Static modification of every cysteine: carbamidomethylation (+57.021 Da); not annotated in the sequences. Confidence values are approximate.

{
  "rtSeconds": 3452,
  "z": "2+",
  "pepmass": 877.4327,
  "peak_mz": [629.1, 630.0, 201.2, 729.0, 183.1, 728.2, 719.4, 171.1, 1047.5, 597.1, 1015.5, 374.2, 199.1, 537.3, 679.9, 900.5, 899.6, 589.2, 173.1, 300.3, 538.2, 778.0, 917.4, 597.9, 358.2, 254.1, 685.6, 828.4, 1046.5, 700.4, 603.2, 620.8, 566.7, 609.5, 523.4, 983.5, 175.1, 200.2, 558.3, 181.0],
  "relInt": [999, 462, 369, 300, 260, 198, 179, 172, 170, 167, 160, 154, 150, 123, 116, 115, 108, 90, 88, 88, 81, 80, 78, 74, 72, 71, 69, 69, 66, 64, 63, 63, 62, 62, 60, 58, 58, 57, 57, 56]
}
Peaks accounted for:
175.1 y1 +R
374.2 y3 +AQ
537.3 y4 +Y
700.4 y5 +Y
828.4 y6 +Q
899.6 y7 +A
1046.5 y8 +M[Oxidation]
629.1 y10(2+) +PI
728.2 y12(2+) +PT
201.2 b2 +EA
300.3 b3 +V
183.1 b2-H2O
173.1 a2
Peptide matches: {"EAVPTPIM[Oxidation]AQYYAQR": "99%"}
Molecular formula: C78H120N20O24S | Theoretical neutral mass: 1752.8505 Da | Error: +0.2 ppm | Explained intensity: 46% | Backbone bonds with an ion: 10 of 14 | Measured neutral mass: 1752.851 Da

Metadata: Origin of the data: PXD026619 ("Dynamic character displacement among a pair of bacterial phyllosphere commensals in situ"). The study covers Rhizobium sp. Leaf68 and Sphingomonas sp. Leaf257. The proteins underwent trypsin digestion. Recorded with HCD fragmentation (instrument: Orbitrap Fusion). MS2 resolution: low (0.5 m/z tolerance).